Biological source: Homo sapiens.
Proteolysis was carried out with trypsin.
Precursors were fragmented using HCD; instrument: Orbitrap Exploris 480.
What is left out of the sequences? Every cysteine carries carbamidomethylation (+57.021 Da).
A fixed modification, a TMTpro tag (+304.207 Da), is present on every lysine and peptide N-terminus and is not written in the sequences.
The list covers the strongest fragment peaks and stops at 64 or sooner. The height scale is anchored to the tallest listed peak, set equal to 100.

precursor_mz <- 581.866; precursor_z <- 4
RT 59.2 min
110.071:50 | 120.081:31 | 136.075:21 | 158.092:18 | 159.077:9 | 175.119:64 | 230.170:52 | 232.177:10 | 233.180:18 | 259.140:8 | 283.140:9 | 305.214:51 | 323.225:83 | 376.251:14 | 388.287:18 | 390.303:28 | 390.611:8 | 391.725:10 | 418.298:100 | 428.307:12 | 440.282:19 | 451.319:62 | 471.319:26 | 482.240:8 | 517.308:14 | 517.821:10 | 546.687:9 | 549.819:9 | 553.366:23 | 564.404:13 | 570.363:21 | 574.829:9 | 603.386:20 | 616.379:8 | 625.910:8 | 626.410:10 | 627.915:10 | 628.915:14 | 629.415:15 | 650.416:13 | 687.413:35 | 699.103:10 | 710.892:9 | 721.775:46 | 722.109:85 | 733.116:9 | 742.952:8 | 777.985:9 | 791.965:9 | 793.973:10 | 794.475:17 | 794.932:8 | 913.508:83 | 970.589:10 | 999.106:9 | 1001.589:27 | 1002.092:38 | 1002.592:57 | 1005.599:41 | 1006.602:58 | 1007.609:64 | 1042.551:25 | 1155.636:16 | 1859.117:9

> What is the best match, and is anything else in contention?
KKIEPEAVLQTR, probability 99%

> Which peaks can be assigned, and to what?
y1-NH3 (158.092); y1 (175.119); y2-NH3 (259.140); cleaved tag (305.214); b2+++ (390.611); b3+++ (428.307); b4+++ (471.319); y4 (517.308); b6+++ (546.687); b7+++ (570.363); b8+++ (603.386); y5 (616.379); y6 (687.413); y11++ (794.475); y8 (913.508); y9 (1042.551); y10 (1155.636)

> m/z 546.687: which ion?
m/z 546.687: b6+++, the first 6 residues (KKIEPE), charge 3+.

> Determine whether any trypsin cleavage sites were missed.
2 in total, after K1 and K2.

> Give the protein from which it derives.
Band 4.1-like protein 1 (EPB41L1, Q9H4G0), residues 709 to 720.